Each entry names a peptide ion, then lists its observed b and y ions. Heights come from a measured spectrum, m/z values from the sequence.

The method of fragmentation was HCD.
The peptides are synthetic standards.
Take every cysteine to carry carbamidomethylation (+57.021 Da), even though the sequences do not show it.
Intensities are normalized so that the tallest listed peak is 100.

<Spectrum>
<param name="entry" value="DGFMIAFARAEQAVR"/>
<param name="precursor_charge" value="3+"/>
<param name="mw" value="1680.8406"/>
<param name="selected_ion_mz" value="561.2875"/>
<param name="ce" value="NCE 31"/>
<mz>173.056 175.119 320.124 415.236 450.754 451.165 473.283 524.288 559.807 616.349 673.363 681.869 755.403 783.914</mz>
<height>3 5 32 2 6 7 3 22 97 100 3 95 9 1</height>
<assignment>"b2" "y1" "b3" "y7^2+" "y8^2+" "b4" "y4" "y9^2+" "y10^2+" "y11^2+" "y6" "y12^2+" "y13^2+" "y14^2+"</assignment>
</Spectrum>

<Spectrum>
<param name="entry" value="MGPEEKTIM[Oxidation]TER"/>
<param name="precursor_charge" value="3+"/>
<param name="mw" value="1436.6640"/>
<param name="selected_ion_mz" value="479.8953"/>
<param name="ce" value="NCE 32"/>
<mz>175.119 189.069 276.626 286.122 304.162 333.168 405.209 447.739 512.261 552.245 576.782 625.308 653.819 665.329 672.302 766.376 773.350 894.471 1023.514 1134.517 1152.557</mz>
<height>20 18 1 4 4 3 25 17 30 36 34 45 100 21 3 45 3 17 12 1 7</height>
<assignment>"y1" "b2" "y4^2+" "b3" "y2" "y5^2+" "y3" "y7^2+" "y8^2+" "y4" "y9^2+" "y10^2+" "y11^2+" "y5" "b6" "y6" "b7" "y7" "y8" "b10" "y9"</assignment>
</Spectrum>

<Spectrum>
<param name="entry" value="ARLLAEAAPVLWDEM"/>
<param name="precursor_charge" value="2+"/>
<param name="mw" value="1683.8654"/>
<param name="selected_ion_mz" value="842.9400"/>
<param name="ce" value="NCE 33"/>
<mz>150.058 228.146 279.101 363.219 394.128 398.737 447.264 454.314 496.798 525.351 553.340 580.207 646.380 654.393 693.291 703.893 725.430 796.468 889.412 992.589 1105.673 1291.752 1406.779</mz>
<height>13 2 10 3 10 14 16 5 5 6 3 9 9 18 7 3 23 100 12 77 100 19 22</height>
<assignment>"y1" "b2" "y2" "b7^2+" "y3" "b8^2+" "b9^2+" "b4" "b10^2+" "b5" "b11^2+" "y4" "b12^2+" "b6" "y5" "b13^2+" "b7" "b8" "y7" "b10" "b11" "b12" "b13"</assignment>
</Spectrum>